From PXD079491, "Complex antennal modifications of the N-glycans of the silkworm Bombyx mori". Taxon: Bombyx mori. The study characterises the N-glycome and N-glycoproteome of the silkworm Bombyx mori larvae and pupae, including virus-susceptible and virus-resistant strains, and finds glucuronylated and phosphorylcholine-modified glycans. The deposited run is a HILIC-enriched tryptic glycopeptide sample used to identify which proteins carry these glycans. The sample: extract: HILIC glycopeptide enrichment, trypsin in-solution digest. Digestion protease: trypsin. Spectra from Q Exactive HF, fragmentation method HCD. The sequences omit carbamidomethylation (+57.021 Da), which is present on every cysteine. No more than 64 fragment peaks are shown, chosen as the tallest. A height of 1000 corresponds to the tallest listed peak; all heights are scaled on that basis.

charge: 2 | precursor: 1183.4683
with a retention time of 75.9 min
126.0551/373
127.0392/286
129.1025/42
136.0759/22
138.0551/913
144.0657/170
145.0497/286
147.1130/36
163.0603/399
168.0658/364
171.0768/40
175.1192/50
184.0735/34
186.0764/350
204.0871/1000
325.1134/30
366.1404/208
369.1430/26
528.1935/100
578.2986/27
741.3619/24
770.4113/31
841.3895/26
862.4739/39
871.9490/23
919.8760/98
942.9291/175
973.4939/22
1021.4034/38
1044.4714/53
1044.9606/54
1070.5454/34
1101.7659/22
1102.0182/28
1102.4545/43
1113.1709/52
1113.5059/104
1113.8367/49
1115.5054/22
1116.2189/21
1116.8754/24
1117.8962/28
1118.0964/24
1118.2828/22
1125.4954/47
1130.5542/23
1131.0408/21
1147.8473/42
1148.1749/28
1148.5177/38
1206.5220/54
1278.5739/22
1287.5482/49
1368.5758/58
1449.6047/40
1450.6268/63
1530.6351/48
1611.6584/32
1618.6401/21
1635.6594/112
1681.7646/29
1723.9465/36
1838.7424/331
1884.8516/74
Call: SNEDDYGN(+730.26)YTCGLK (prob. 0.90)
Molecular formula: C95H144N20O48S
Theoretical neutral mass: 2364.9163 Da
Precursor error: +2.4 ppm
Explained intensity: 57%
Measured neutral mass: 2364.922 Da
Residues the ladder does not order: S1-N8, T10-L13
Ions assigned: HexNAc = 204.0871, HexNAc fragment = 138.0551, HexNAc-2H2O = 168.0658, HexNAc-H2O = 186.0764, Y1 = 1838.7424, HexHexNAc = 366.1404, HexNAc fragment = 144.0657, Y0 = 1635.6594, Hex2HexNAc = 528.1935, Y1^2 = 919.8760, y11-H2O = 1287.5482, y13-H2O = 1530.6351, Y3^2 = 1102.4545, y1-H2O = 129.1025, Y2^2 = 1021.4034, y1 = 147.1130, b2-H2O = 184.0735, y5 = 578.2986, y6 = 741.3619, Imm-Y = 136.0759